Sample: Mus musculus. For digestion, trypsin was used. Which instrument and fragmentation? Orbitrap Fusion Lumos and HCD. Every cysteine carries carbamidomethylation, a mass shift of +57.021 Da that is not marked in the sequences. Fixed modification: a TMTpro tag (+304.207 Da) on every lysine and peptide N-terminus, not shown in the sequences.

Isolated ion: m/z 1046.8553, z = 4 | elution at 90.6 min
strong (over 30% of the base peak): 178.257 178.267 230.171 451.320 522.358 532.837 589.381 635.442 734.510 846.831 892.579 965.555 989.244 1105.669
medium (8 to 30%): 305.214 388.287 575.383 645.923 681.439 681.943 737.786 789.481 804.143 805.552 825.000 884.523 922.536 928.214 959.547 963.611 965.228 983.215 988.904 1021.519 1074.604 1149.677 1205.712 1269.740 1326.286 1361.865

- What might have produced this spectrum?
  KQAQILASEAEKAEQINQAAGEASAVLAK
Confidence in the match: 99%
Not ruled out: n/a

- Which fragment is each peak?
  451.320 y(1)+, 522.358 y(2)+, 635.442 y(3)+, 734.510 y(4)+, 805.552 y(5)+, 892.579 y(6)+, 963.611 y(7)+, 1149.677 y(9)+, 532.837 b(4)++, 589.381 b(5)++, 645.923 b(6)++, 1361.865 b(7)+, 681.439 b(7)++, 789.481 b(9)++, 825.000 b(10)++, 1105.669 b(12)++, 1205.712 b(14)++, 804.143 b(14)+++, 1269.740 b(15)++, 846.831 b(15)+++, 1326.286 b(16)++, 884.523 b(16)+++, 922.536 b(17)+++, 965.228 b(18)+++, 988.904 b(19)+++, 1074.604 b(22)+++, 305.214 intact tag, 681.943 b(7)++ 13C, 965.555 b(18)+++ 13C, 989.244 b(19)+++ 13C

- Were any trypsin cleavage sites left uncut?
  2 missed: after K1 and K12.

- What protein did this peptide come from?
  Stomatin-like protein 2, mitochondrial (Stoml2, Q99JB2), residues 222 to 250.

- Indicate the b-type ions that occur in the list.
  b4, b5, b6, b7, b9, b10, b12, b14, b15, b16, b17, b18, b19 and b22.

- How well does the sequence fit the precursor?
  With a calculated m/z of 1046.8562, the error comes to -0.9 ppm.